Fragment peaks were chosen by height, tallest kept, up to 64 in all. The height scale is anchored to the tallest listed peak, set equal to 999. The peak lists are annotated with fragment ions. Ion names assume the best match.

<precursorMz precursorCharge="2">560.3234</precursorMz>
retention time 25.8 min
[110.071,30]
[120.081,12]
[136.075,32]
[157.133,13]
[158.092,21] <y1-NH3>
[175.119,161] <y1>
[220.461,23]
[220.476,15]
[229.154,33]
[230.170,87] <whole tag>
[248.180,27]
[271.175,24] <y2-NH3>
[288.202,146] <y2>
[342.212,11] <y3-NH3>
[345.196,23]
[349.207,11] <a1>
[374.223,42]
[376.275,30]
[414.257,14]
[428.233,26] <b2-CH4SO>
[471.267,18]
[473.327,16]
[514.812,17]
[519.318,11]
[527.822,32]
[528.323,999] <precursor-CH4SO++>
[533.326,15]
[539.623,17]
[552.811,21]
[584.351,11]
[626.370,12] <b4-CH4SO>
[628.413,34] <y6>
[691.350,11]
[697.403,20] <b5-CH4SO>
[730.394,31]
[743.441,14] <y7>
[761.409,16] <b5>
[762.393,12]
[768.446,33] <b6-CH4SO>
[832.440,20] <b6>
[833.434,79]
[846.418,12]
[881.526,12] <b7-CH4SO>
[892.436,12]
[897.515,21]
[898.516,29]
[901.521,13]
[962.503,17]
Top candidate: [TMT6plex]-M[Oxidation]DVVAAIR
ID confidence: secure, 99%
Chemical formula: C45[13C]4H87N12[15N]O14S
Mass error: +0.2 ppm
Matched intensity: 71%
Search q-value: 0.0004
Protein: ABC transporter permease (DQK91_13210, A0A6P1ZF27)
Protein positions: 387-394
Neutral mass: 1118.632 Da

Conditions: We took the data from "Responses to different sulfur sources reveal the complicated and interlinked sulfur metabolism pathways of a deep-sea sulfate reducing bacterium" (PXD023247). The sample was prepared from Oceanidesulfovibrio marinus. The sample was digested using trypsin. MS/MS on Q Exactive Plus, fragmentation by HCD.